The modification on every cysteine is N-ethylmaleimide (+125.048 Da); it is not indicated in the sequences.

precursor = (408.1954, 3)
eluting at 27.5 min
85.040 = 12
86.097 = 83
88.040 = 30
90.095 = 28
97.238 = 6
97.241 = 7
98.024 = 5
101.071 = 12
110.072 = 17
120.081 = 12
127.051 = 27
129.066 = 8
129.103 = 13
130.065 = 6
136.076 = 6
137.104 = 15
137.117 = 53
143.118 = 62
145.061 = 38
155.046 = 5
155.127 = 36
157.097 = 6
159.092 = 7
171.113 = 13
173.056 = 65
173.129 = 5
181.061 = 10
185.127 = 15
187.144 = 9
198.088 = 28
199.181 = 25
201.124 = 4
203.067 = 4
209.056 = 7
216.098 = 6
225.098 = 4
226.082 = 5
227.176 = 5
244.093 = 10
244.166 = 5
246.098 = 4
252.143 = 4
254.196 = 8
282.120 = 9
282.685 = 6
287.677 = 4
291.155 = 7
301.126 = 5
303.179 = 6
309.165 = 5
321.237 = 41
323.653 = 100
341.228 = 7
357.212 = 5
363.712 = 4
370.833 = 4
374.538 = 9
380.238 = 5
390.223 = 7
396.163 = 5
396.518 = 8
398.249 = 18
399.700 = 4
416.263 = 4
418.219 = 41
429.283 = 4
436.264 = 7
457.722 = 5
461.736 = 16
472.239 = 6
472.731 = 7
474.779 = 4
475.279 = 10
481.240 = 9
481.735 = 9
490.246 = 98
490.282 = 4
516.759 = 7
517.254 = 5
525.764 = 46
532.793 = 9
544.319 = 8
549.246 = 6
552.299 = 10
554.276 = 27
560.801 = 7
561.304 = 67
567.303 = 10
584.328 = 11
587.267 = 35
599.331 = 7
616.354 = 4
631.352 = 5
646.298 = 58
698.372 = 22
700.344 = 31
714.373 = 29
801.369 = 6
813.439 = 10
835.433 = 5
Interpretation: DGAGSHNWGSVK[Label:13C(6)15N(2)] (very strong)
Molecular formula: C45[13C]6H75N15[15N]2O18
Share of listed intensity explained: 38%
Cleavages seen: 11 of 11
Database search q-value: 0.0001
From protein: LD07162p (vig, Q9V426)
Taxon: Drosophila melanogaster
Residues the ladder does not order: none
Peak identities:
y9++ 490.25
b2 173.06
y1-H2O 137.12
y10++ 525.76
y7++ 418.22
a2 145.06
y1 155.13
a1 88.04
y11++ 554.28
y6 698.37
y4 398.25
immonium H 110.07
y8++ 461.74
y5 584.33
y5-NH3 567.30
b3 244.09
int. GSH 282.12
y9-NH3++ 481.74
y9-H2O++ 481.24
y2 254.20
y10-H2O++ 516.76
immonium W 159.09
y3 341.23
a3 216.10
y4-H2O 380.24
b3-H2O 226.08
int. GSHN 396.16
b2-H2O 155.05
y7 835.43
y10-NH3++ 517.25

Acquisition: Sampled organism(s): Drosophila melanogaster. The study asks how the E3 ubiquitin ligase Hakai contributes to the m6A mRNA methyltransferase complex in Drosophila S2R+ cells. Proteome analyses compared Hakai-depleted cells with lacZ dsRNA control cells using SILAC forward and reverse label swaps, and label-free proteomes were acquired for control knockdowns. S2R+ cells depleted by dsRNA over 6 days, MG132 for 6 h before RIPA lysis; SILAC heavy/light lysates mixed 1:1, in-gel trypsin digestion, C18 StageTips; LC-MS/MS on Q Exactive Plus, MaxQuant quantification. Sample conditions: strain: S2R+; material: cells; silac mix: Hakai knockdown (heavy) vs lacZ control knockdown (light), forward. Digestion was done with trypsin. Spectra from Q Exactive Plus, fragmentation method HCD.